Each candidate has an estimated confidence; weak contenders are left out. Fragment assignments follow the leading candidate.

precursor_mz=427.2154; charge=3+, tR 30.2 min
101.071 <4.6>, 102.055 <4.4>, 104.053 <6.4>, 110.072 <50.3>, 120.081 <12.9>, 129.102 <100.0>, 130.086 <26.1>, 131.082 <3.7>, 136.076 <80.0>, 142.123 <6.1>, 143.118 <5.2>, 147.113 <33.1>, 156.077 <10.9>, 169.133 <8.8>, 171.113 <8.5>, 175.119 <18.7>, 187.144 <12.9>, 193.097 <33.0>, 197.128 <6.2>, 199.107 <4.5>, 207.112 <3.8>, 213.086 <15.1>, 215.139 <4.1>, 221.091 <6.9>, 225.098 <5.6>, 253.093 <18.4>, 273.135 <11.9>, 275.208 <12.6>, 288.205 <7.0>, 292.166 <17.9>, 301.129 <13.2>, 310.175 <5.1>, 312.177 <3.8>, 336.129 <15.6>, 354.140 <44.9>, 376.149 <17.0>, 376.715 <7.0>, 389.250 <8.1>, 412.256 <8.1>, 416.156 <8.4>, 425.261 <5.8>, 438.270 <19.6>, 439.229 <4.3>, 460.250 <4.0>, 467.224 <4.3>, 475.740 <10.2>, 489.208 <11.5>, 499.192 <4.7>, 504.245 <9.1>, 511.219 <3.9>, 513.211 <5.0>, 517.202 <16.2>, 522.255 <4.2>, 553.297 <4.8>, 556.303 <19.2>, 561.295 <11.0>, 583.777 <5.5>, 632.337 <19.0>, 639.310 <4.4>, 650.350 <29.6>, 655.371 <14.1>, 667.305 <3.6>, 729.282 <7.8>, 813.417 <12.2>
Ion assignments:
147.11	y1+ +K
275.21	y2+ +K
438.27	y3+ +Y
553.30	y4+ +D
650.35	y5+ +P
813.42	y6+ +Y
475.74	y7++ +H
583.78	y9++ +TD
215.14	b2+ +IT
467.22	b4+ +DH
129.10	y1-H2O+
130.09	y1-NH3+
632.34	y5-H2O+
197.13	b2-H2O+
187.14	a2+
439.23	a4+
336.13	internal TDH-H2O
354.14	internal TDH
376.15	internal YPD
416.16	internal DHY
504.25	internal PDYK
513.21	internal DHYP
517.20	internal TDHY
110.07	H immonium
136.08	Y immonium
Best candidate: ITDHYPDYKK (prob. 50%); or LTDHYPDYKK (prob. 50%)
The I/L forms fit the peaks equally well.
Measured neutral mass: 1278.624 Da

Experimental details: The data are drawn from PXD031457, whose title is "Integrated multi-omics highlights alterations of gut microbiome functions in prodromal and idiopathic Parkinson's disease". The proteins were cleaved with trypsin. Note that the instrument was Q Exactive HF.